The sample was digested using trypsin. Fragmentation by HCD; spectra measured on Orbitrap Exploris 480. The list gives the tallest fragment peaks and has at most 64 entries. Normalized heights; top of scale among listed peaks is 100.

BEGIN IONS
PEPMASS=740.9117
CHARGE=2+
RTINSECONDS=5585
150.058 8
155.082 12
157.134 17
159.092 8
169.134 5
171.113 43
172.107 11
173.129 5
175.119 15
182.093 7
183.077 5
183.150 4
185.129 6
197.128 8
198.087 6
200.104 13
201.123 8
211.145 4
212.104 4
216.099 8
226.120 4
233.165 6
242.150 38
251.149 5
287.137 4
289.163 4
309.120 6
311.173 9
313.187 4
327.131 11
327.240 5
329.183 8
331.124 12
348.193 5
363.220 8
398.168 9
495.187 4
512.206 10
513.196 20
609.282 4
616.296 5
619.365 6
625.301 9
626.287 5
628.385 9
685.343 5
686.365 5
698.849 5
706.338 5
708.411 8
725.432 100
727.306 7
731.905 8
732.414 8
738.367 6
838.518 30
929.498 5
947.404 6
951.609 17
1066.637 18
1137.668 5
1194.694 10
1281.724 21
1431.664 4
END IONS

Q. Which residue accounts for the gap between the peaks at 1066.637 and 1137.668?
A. The match is alanine (A): gap 71.031, residue mass 71.037.

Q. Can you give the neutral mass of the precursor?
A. Neutral mass: 1479.809 Da; formula: (m/z − 1.00728) × 2.

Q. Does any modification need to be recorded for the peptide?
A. None to report.

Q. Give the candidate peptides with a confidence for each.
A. QASGADILPPIVSGR (confidence 0.99)

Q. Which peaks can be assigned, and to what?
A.
172.107	a2
175.119	y1
182.093	b2-H2O
183.077	b2-NH3
183.150	internal LP-CO
198.087	internal ASG-H2O
200.104	b2
211.145	internal LP
216.099	internal ASG
287.137	b3
327.131	b4-NH3
331.124	internal SGAD
363.220	y7 2+
398.168	b5-NH3
512.206	b6-H2O
513.196	b6-NH3
625.301	b7-H2O
626.287	b7-NH3
628.385	y6
708.411	y7-NH3
725.432	y7
731.905	parent-H2O 2+
732.414	parent-NH3 2+
838.518	y8
951.609	y9
1066.637	y10
1137.668	y11
1194.694	y12
1281.724	y13